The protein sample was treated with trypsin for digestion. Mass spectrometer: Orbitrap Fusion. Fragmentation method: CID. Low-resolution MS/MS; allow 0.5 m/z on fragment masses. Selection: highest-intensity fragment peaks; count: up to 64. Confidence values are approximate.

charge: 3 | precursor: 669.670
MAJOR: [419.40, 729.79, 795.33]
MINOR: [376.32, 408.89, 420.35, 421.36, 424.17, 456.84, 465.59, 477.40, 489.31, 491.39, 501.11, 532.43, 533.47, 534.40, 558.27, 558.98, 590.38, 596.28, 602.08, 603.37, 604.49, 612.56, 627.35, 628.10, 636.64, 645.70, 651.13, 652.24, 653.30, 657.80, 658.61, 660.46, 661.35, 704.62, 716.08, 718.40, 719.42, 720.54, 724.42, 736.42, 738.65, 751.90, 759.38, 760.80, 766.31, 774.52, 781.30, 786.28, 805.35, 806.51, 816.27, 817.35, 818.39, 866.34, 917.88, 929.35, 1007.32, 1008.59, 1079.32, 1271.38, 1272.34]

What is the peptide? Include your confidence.
1. [+229.1629]-GSC[+57.0215]PQGLADSSWIPFR (99%)

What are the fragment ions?
408.89 = b6^2, 419.40 = y3, 420.35 = y3+i, 465.59 = b7^2, 501.11 = b8^2, 532.43 = y4, 533.47 = y4+i, 602.08 = b10^2, 636.64 = b11-H2O^2, 645.70 = b11^2, 718.40 = y5, 719.42 = y5+i, 729.79 = b12-H2O^2, 738.65 = b12^2, 795.33 = b13^2

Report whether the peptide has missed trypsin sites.
No missed cleavages.